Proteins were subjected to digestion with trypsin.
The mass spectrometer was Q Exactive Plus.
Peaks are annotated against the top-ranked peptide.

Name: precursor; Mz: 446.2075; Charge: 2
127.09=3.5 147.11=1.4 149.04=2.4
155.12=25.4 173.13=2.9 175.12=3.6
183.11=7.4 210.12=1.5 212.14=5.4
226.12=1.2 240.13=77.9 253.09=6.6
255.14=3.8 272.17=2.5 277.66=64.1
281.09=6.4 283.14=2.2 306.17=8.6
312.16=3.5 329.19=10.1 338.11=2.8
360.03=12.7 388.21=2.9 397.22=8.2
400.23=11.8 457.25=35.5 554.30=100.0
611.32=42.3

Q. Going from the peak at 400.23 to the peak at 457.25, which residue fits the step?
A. The observed gap, 57.02, agrees with the residue mass of glycine (G), 57.02.

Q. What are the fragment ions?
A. y1 = 175.12 | y2 = 272.17 | y3 = 329.19 | y4 = 400.23 | y5 = 457.25 | y6 = 554.30 | y6 2+ = 277.66 | y7 = 611.32 | y7 2+ = 306.17 | b2 = 281.09 | b3 = 338.11 | y2-NH3 = 255.14 | y3-NH3 = 312.16 | b2-H3PO4 = 183.11 | b3-H3PO4 = 240.13 | a2 = 253.09 | precursor-H3PO4 2+ = 397.22 | int(PGA) = 226.12 | int(GPGA) = 283.14

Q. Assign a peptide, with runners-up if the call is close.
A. S[+79.9663]LGPGAGPR
Match probability: 99%

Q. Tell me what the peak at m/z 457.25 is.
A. The m/z 457.25 peak is y5, meaning the last 5 residues (GAGPR), charge 1+.

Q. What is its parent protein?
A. Endonuclease III-like protein 1 (NTHL1, P78549), residues 14 to 22.

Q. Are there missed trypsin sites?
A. None present.

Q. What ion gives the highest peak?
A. m/z 554.30 is identified as y6, representing the last 6 residues (PGAGPR), charge 1+.